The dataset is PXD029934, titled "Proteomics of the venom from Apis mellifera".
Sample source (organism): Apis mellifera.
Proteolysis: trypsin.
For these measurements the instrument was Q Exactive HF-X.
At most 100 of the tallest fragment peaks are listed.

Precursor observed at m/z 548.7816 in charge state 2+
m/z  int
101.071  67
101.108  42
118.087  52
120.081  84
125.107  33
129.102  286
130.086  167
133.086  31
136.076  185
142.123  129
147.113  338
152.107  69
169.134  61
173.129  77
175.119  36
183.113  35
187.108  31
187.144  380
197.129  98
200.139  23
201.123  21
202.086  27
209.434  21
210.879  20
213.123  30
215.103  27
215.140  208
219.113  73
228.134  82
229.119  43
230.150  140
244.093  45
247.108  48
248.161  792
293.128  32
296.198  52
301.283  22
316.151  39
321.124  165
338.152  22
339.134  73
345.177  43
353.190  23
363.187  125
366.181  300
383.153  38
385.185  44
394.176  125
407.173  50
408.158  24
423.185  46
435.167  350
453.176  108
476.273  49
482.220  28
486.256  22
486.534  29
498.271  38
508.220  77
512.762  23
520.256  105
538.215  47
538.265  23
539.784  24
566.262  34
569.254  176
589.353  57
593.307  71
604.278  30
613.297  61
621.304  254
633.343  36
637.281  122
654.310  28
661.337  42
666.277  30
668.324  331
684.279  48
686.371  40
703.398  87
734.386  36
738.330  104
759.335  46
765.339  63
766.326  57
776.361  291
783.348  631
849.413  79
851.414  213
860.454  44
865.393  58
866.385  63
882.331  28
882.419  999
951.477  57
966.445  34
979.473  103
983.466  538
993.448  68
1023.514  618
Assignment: LTVDVSVDQV, carrying a sodium ion in place of a proton (+21.982 Da) at an undetermined site (prob. 90%)
Source protein: Hyaluronidase (Q08169); Position in protein: 373-382; Taxon: Apis mellifera; Precursor neutral mass: 1095.549 Da
Annotated peaks:
| m/z | ion |
|---|---|
| 101.071 | Imm-Q |
| 118.087 | y1 |
| 187.144 | a2 |
| 197.129 | b2-H2O |
| 215.140 | b2 |
| 228.134 | y2-H2O |
| 229.119 | y2-NH3 |
| 296.198 | b3-H2O |
| 316.151 | int TVD |
| 383.153 | y3 |
| 423.185 | int VSVD[Cation:Na] |
| 482.220 | y4 |
| 569.254 | y5 |
| 668.324 | y6 |
| 765.339 | y7-H2O |
| 766.326 | y7-NH3 |
| 783.348 | y7 |
| 851.414 | b8 |
| 865.393 | y8-NH3 |
| 882.419 | y8 |
| 951.477 | a9 |
| 966.445 | y9-NH3 |
| 979.473 | b9 |
| 983.466 | y9 |